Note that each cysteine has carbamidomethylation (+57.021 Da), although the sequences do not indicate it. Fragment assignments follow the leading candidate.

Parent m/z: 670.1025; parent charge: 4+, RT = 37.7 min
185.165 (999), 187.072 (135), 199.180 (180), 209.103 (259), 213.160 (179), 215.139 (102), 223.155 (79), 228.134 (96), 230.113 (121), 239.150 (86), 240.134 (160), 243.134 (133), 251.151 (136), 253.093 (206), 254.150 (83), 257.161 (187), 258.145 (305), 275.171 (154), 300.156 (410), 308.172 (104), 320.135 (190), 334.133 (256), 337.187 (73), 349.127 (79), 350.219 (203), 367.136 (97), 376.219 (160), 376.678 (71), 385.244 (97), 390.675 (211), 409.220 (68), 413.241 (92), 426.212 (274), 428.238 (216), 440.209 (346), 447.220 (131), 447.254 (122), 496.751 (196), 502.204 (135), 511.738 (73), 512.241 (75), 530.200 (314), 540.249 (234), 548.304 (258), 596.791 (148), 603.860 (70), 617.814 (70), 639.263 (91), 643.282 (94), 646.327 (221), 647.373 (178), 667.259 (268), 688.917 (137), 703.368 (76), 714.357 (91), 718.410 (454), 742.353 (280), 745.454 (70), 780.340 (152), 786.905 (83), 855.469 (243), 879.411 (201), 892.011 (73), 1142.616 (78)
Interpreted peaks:
mz,ion
275.171,y2 +QK
376.219,y3 +T
447.254,y4 +A
548.304,y5 +T
647.373,y6 +V
718.410,y7 +A
855.469,y8 +H
428.238,y8++
1142.616,y11 +STV
786.905,y15++
213.160,b2 +VI
350.219,b3 +H
742.353,b6 +DNY
879.411,b7 +H
440.209,b7++
496.751,b8++ +I
617.814,b10++ +IE
646.327,b11++ +G
257.161,y2-H2O
258.145,y2-NH3
185.165,a2
714.357,a6
187.072,internal EG
209.103,internal HA
215.139,internal IE-CO
223.155,internal IH-CO
230.113,internal TQ
243.134,internal IE
251.151,internal IH
253.093,internal HD
300.156,internal IEG
308.172,internal VHA
367.136,internal HDN
409.220,internal TVHA
413.241,internal IIEG
530.200,internal HDNY
Proposed sequence: VIHDNYHIIEGLMSTVHAVTATQK - 99%
Modifications: none; Molecular formula: C118H189N33O36S; Precursor error: +4.3 ppm; Intensity explained: 67%; Bond coverage: 16 of 23; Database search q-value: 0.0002; Neutral mass: 2676.381 Da; Stretches of unproven order: V1-I2, D4-Y6, L12-M13, S14-V16, Q23-K24

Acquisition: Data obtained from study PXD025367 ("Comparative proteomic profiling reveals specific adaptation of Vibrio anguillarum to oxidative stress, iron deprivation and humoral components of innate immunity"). Conditions of this sample: organism: Vibrio anguillarum. The protease here was trypsin. Setup: Q Exactive, HCD.